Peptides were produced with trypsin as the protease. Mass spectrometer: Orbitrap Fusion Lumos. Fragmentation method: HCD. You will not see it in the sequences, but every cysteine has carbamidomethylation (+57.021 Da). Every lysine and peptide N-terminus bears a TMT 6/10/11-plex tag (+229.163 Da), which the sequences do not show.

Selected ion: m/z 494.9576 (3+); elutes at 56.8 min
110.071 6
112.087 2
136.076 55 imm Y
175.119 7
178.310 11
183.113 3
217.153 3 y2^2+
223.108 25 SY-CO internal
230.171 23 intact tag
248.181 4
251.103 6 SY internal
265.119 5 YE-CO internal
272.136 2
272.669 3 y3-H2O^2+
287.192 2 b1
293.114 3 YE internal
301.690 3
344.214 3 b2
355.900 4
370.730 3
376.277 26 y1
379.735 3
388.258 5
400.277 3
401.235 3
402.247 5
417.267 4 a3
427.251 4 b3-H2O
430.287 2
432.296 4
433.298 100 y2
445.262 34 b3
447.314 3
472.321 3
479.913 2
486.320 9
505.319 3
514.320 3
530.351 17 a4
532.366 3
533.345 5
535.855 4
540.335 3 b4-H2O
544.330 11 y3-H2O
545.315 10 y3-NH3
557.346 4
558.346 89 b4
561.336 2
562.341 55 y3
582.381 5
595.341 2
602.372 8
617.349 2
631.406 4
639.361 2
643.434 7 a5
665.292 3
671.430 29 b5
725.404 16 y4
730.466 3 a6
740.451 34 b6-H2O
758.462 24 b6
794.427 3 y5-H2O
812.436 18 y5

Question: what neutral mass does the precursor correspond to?
A neutral mass of 1481.851 Da follows from (m/z − 1.00728) × 3.

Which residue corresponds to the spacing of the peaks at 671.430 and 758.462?
That is a gap of 87.032, so it matches serine (S) (residue mass 87.032).

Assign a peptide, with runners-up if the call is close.
#1 GGTLISYEGK [confident, 99%]